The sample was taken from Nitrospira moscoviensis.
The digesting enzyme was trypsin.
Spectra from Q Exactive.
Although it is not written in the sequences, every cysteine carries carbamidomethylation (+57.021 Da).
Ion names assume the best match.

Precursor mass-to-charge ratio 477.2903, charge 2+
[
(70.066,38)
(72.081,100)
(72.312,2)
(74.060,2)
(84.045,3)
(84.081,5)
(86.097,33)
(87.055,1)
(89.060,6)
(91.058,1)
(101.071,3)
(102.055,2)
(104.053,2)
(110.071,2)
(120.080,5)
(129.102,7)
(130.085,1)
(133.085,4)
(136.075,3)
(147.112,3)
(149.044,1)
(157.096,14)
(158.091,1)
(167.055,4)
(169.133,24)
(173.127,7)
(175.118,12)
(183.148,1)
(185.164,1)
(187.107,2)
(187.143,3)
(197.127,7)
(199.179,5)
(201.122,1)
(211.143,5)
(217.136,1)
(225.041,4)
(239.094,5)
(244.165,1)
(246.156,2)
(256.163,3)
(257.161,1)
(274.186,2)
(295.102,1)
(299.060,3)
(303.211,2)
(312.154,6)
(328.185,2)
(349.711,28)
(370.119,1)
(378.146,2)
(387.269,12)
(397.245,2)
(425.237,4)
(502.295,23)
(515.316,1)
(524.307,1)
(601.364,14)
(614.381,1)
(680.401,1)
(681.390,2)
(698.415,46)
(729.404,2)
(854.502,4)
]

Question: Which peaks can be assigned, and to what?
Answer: y1 at 175.118 | y2 at 274.186 | y3 at 387.269 | y4 at 502.295 | y5 at 601.364 | y6 at 698.415 | y6^2 at 349.711 | y8 at 854.502 | b2 at 157.096 | b3 at 256.163 | y1-17 at 158.091 | y2-17 at 257.161 | y6-17 at 681.390 | a2 at 129.102 | int(VP-28) at 169.133 | int(VP) at 197.127 | int(PVD) at 312.154 | int(VDL) at 328.185 | int(PVDL) at 425.237 | int(PVDLV) at 524.307 | Imm-P at 70.066 | Imm-V at 72.081 | Imm-L/I at 86.097

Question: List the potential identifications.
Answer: VGVPVDLVR 99%

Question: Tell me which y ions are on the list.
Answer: y1, y2, y3, y4, y5, y6 and y8.

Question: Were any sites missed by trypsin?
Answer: Zero missed sites.

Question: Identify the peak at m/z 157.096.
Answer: The identity of the m/z 157.096 peak is b2: the first 2 residues (VG), charge 1+.